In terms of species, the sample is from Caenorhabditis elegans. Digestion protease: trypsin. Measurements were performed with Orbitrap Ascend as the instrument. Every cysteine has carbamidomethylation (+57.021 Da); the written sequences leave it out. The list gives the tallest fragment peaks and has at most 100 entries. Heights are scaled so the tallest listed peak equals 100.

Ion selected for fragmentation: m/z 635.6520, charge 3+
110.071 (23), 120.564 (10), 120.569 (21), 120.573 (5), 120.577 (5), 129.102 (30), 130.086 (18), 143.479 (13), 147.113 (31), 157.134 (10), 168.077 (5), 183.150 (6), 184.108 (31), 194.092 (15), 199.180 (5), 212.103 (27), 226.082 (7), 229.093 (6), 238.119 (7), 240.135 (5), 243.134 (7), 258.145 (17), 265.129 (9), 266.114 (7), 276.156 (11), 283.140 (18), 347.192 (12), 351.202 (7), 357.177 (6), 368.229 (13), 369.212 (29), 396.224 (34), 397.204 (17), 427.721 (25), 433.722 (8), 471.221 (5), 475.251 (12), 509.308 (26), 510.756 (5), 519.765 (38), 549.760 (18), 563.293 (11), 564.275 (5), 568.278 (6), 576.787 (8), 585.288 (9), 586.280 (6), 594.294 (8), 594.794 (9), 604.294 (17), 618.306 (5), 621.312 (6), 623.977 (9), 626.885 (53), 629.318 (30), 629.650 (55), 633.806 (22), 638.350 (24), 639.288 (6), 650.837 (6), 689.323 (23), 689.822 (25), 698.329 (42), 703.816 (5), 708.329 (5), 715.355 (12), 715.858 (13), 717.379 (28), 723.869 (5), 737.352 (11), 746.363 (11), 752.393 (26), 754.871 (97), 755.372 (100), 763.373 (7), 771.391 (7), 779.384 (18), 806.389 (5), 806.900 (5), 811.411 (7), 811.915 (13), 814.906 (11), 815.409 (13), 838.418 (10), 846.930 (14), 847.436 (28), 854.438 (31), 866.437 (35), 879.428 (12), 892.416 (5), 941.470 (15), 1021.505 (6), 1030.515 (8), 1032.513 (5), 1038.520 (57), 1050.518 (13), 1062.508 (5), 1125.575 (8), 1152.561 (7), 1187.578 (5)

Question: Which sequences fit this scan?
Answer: [Gln->pyro-Glu]-QTAIIENNPSHLEQAEK
Estimated confidence: 0.99

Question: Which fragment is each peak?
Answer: 147.113 -> y1+; 276.156 -> y2+; 347.192 -> y3+; 475.251 -> y4+; 604.294 -> y5+; 717.379 -> y6+; 854.438 -> y7+; 427.721 -> y7++; 941.470 -> y8+; 1038.520 -> y9+; 519.765 -> y9++; 1152.561 -> y10+; 576.787 -> y10++; 633.806 -> y11++; 698.329 -> y12++; 754.871 -> y13++; 811.411 -> y14++; 846.930 -> y15++; 397.204 -> b4+; 129.102 -> y1-H2O+; 130.086 -> y1-NH3+; 258.145 -> y2-H2O+; 586.280 -> y5-H2O+; 1021.505 -> y9-NH3+; 510.756 -> y9-H2O++; 568.278 -> y10-NH3++; 689.323 -> y12-H2O++; 689.822 -> y12-NH3++; 746.363 -> y13-NH3++; 838.418 -> y15-NH3++; 266.114 -> b3-H2O+; 806.389 -> b15-H2O++; 369.212 -> a4+; 629.650 -> prec-H2O+++; 184.108 -> internal NP-CO; 212.103 -> internal NP; 229.093 -> internal NN; 243.134 -> internal IE; 357.177 -> internal IEN; 471.221 -> internal IENN; 564.275 -> internal PSHLE; 110.071 -> H immonium; 755.372 -> y13++ M+1; 847.436 -> y15++ M+1

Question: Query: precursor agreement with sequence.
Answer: The calculated m/z is 635.6498, so the error is +3.5 ppm.

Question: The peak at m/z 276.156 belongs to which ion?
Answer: The peak at m/z 276.156 is assigned to y2+, which represents the last 2 residues (EK), charge 1+.

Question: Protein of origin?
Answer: Chromosome condensation protein dpy-27 (dpy-27, P48996), residues 935 to 951.